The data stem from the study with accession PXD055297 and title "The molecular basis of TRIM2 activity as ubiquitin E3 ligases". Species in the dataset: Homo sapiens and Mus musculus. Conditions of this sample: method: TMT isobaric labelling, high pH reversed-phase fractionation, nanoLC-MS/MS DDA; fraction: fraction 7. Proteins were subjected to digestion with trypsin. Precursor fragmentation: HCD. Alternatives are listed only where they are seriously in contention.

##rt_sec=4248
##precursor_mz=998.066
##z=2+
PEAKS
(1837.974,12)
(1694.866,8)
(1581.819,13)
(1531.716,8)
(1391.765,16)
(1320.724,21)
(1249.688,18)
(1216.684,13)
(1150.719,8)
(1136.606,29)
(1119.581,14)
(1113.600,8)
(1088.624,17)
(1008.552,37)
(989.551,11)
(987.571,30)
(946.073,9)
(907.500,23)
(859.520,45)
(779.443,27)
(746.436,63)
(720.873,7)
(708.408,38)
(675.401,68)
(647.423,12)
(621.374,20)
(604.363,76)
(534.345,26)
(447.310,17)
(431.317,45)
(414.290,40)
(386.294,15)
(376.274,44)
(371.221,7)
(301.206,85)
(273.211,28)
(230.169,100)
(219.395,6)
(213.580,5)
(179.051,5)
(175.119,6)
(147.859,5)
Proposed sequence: (tmt)-AIW(kyn)AALQTQASSSAK(tmt)
Confidence: 0.90
Mods: a TMT 6/10/11-plex tag on the N-terminus, oxidation to kynurenine on W3 and a TMT 6/10/11-plex tag on K15; Chemical formula: C82[13C]8H149N21[15N]2O27; Monoisotopic mass: 1994.1202 Da; Protein's organism: Mus musculus
Identified fragments: {"whole tag": 230.169, "a1": 273.211, "b1": 301.206, "y1": 376.274, "a2": 386.294, "b2": 414.290, "y2": 447.310, "y3": 534.345, "b3": 604.363, "y4": 621.374, "b4": 675.401, "y5": 708.408, "b5": 746.436, "y6": 779.443, "b6": 859.520, "y7": 907.500, "b7": 987.571, "precursor-NH3++": 989.551, "y8": 1008.552, "b8": 1088.624, "y9-NH3": 1119.581, "y9": 1136.606, "b9": 1216.684, "y10": 1249.688, "y11": 1320.724, "y12": 1391.765}